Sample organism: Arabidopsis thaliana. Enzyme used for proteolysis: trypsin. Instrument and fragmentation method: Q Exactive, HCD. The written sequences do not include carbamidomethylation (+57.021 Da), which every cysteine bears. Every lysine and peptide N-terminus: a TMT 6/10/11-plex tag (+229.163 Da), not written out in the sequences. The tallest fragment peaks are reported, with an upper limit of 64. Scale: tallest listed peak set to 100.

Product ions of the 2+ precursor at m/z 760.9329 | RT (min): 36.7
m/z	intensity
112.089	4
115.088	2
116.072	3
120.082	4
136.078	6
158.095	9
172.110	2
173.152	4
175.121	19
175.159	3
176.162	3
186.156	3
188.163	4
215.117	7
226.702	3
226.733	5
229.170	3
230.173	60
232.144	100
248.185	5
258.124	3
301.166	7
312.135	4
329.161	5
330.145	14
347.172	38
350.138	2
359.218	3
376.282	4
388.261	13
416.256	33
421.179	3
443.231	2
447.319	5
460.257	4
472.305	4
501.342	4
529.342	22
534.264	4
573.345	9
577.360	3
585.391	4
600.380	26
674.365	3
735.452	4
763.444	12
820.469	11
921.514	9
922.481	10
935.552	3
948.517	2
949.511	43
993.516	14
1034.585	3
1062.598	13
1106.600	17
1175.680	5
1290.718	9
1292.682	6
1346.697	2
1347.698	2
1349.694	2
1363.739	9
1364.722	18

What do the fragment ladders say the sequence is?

With a charge of 2+, the precursor at m/z 760.9329 amounts to 1519.851 Da as a neutral molecule.

b ions in order from the N-terminus, measured from a proton (1.007):
b1 416.256: +415.249 = W with the terminal +229.16
b2 529.342: +113.086 = L/I
b3 600.380: +71.038 = A
b4 763.444: +163.064 = Y
b5 820.469: +57.025 = G
b6 949.511: +129.042 = E
b7 1062.598: +113.087 = L/I
b8 1175.680: +113.082 = L/I
Subtract the last b ion from the whole peptide (MH+, less water): 327.17 = residues left unassigned

From these steps alone: WLAYGELL{327.17}. Any L could be I.

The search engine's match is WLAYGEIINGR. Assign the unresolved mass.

Gap 327.17 -> NGR (327.166)
Total: 1519.835 Da calculated, 1519.851 Da from the precursor.

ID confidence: 99%
Marked peaks: 112.089 (imm. R-NH3), 136.078 (imm. Y), 158.095 (y1-NH3), 175.121 (y1), 215.117 (y2-NH3), 230.173 (whole tag), 232.144 (y2), 329.161 (y3-NH3), 350.138 (YGE internal), 388.261 (a1), 416.256 (b1), 421.179 (AYGE internal), 501.342 (a2), 529.342 (b2), 600.380 (b3), 735.452 (a4), 763.444 (b4), 820.469 (b5), 921.514 (a6), 949.511 (b6), 1062.598 (b7), 1175.680 (b8)